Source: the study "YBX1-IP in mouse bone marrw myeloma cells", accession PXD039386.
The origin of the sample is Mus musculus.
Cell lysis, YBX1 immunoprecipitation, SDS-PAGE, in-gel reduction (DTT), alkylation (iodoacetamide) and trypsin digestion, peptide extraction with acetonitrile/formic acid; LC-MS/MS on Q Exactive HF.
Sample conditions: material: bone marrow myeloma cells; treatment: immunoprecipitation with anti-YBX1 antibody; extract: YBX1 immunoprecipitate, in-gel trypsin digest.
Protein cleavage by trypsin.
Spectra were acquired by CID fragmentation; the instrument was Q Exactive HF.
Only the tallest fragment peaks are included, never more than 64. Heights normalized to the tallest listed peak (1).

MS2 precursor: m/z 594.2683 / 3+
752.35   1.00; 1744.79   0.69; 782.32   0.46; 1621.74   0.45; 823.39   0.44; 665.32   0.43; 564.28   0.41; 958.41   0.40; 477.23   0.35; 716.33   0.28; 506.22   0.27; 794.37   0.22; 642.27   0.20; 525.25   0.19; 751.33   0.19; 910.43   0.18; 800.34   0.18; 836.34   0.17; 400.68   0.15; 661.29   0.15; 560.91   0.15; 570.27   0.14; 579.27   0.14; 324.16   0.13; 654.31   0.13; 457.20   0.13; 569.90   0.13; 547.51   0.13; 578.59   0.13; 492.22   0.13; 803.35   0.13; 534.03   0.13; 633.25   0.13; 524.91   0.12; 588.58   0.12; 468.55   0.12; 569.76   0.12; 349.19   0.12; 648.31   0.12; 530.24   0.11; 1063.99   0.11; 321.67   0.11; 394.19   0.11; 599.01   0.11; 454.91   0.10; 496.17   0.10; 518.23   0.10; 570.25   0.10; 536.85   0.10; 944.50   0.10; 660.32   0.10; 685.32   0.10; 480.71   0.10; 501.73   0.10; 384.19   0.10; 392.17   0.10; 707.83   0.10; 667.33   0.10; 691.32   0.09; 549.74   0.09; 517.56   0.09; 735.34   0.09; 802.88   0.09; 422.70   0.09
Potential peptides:
- (+57.02)-SAPKEDDASASTSQSSR (35%)
- SAPK(+57.02)EDDASASTSQSSR (15%)
- SAPKE(+57.02)DDASASTSQSSR (10%)
- SAPKED(+57.02)DASASTSQSSR (5%)
Too few site-determining ions to place the modification firmly.
Peak labels, assuming the first: 324.16 (y6-18^2+), 349.19 (y3), 400.68 (b7^2+), 477.23 (y4), 506.22 (b10-18^2+), 549.74 (b11-18^2+), 564.28 (y5), 648.31 (y6-17), 665.32 (y6), 685.32 (b6), 735.34 (y7-17), 751.33 (b15-18^2+), 752.35 (y7), 782.32 (b7-18), 800.34 (b7), 823.39 (y8), 910.43 (y9), 958.41 (b9)